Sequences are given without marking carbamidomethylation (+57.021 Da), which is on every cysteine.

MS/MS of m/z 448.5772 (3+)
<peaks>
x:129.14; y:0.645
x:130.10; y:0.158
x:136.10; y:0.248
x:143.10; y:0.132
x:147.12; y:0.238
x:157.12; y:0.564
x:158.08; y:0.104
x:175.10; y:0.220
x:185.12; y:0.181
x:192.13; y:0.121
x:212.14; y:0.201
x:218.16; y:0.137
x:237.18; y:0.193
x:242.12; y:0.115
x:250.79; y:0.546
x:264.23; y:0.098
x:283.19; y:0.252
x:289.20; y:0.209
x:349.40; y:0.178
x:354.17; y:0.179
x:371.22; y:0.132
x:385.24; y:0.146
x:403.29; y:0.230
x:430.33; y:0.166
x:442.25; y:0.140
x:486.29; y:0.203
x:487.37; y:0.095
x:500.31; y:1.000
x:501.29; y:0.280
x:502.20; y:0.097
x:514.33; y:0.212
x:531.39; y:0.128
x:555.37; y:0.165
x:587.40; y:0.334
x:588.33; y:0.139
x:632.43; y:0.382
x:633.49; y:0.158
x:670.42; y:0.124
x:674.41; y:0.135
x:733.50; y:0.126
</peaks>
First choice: ALKELDSSPNAAK
Reliability: confident
PTMs: none
Chemical formula: C57H98N16O21
Matched intensity: 57%
Bonds covered: 10 of 12
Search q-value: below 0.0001
Organism: Toxoplasma gondii
Measured neutral mass: 1342.710 Da
Labelled peaks: 129.14 [y1-H2O] | 147.12 [y1] | 157.12 [a2] | 185.12 [b2] | 218.16 [y2] | 250.79 [y5++] | 289.20 [y3] | 385.24 [y4-H2O] | 403.29 [y4] | 442.25 [b4] | 500.31 [y5] | 501.29 [y5 isotope] | 555.37 [b5] | 587.40 [y6] | 588.33 [y6 isotope] | 670.42 [b6] | 674.41 [y7]

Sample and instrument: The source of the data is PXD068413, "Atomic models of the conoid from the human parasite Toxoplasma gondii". The biological source of the sample is Toxoplasma gondii. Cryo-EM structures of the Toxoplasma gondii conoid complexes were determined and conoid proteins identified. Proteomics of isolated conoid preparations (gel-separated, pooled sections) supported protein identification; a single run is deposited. Enzyme: trypsin. Acquisition was done on Orbitrap Eclipse. Fragments were measured at unit resolution, so match them within 0.5 m/z.